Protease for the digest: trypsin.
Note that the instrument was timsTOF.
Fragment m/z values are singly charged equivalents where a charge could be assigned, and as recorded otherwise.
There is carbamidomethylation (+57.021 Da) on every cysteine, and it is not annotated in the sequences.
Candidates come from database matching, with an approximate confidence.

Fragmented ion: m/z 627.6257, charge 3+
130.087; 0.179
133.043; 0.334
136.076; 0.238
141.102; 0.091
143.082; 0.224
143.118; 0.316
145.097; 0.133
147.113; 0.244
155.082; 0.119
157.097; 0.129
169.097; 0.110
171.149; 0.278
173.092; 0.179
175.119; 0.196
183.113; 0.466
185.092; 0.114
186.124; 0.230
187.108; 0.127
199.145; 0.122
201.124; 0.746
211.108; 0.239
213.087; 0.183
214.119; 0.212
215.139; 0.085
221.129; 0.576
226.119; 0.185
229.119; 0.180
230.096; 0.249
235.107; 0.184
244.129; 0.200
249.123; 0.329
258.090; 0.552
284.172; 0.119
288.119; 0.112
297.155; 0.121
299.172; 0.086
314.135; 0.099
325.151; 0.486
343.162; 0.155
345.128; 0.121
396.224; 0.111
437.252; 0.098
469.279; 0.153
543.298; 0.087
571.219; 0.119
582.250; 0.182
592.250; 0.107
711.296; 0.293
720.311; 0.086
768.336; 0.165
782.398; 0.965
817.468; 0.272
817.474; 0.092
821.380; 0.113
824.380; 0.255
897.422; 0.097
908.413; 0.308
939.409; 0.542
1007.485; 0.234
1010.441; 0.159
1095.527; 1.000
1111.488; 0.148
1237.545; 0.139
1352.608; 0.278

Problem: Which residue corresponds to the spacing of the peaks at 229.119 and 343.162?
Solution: Observed difference: 114.043. Matching residue: asparagine (N). Residue mass: 114.043.

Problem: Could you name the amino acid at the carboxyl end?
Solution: Lysine [K].

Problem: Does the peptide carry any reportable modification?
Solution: No, none to report.

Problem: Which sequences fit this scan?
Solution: EVNVSPCPTDPCQLHK [0.99]

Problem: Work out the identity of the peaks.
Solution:
130.087  y1-NH3
133.043  C(cam) immonium
147.113  y1
201.124  a2
211.108  b2-H2O
229.119  b2
284.172  y2
314.135  PTD internal
325.151  b3-H2O
343.162  b3
571.219  PCPTD internal
768.336  b7-H2O
782.398  y6
897.422  y7
1095.527  y9
1237.545  y10-H2O
1352.608  y11

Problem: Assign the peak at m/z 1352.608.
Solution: The ion at m/z 1352.608 is y11, corresponding to the last 11 residues (PCPTDPCQLHK), charge 1+.